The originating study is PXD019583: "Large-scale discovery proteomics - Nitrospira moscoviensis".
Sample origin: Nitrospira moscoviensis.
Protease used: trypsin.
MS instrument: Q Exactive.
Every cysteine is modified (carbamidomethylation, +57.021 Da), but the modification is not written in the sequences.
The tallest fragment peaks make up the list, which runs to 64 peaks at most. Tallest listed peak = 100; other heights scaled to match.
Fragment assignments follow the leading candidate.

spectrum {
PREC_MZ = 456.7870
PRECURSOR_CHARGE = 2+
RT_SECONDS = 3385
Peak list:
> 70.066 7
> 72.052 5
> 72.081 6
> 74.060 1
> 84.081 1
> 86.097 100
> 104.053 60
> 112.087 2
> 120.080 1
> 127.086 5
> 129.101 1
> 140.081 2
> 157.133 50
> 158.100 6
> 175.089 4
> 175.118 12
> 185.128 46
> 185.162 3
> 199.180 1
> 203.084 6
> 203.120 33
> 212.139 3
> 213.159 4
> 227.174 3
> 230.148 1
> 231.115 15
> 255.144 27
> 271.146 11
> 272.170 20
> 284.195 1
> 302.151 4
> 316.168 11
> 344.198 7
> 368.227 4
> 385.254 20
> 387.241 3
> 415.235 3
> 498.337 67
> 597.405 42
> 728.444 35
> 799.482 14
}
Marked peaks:
| m/z | ion |
|---|---|
| 175.118 | y1+ +R |
| 272.170 | y2+ +P |
| 385.254 | y3+ +L |
| 498.337 | y4+ +I |
| 597.405 | y5+ +V |
| 728.444 | y6+ +M |
| 799.482 | y7+ +A |
| 185.128 | b2+ +LA |
| 316.168 | b3+ +M |
| 415.235 | b4+ +V |
| 255.144 | y2-NH3+ |
| 368.227 | y3-NH3+ |
| 157.133 | a2+ |
| 387.241 | a4+ |
| 175.089 | internal-AM-CO |
| 185.162 | internal-VI-CO |
| 199.180 | internal-IL-CO |
| 203.084 | internal-AM |
| 203.120 | internal-MV-CO |
| 213.159 | internal-VI |
| 227.174 | internal-IL |
| 231.115 | internal-MV |
| 302.151 | internal-AMV |
| 344.198 | internal-MVI |
| 70.066 | P immonium |
| 72.081 | V immonium |
| 86.097 | L/I immonium |
| 104.053 | M immonium |
| 112.087 | R-NH3 immonium |
Proposed peptide: LAMVILPR
ID confidence: 99%
Error: -3.5 ppm
Measured neutral mass: 911.559 Da